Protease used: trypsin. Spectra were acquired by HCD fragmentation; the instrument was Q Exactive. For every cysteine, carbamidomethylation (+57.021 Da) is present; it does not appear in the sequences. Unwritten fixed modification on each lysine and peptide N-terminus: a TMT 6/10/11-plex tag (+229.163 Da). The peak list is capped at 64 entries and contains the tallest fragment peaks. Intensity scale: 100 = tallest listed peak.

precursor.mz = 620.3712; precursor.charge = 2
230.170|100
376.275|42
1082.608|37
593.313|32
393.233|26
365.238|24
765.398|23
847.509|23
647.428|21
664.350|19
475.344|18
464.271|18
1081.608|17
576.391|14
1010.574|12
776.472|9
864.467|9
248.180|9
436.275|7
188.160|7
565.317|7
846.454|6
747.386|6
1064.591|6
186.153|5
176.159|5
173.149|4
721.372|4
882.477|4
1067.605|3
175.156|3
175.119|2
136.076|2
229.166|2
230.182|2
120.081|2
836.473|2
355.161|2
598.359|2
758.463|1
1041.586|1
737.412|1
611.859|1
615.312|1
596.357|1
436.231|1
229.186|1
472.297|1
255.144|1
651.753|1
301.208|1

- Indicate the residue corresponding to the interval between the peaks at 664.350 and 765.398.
  Gap of 101.048 observed, consistent with residue mass 101.048 for threonine (T).

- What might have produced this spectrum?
  YAEATVK (99%)

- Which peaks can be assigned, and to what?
  136.076 is Imm-Y, 230.170 is intact tag, 365.238 is a1+, 376.275 is y1+, 393.233 is b1+, 436.275 is a2+, 464.271 is b2+, 475.344 is y2+, 565.317 is a3+, 576.391 is y3+, 593.313 is b3+, 611.859 is precursor-NH3++, 647.428 is y4+, 664.350 is b4+, 747.386 is b5-H2O+, 758.463 is y5-H2O+, 765.398 is b5+, 776.472 is y5+, 836.473 is a6+, 846.454 is b6-H2O+, 847.509 is y6+, 864.467 is b6+

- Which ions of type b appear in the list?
  b1, b2, b3, b4, b5 and b6.

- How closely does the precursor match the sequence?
  The calculated m/z is 620.3711, so the error is +0.2 ppm.

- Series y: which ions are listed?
  y1, y2, y3, y4, y5 and y6.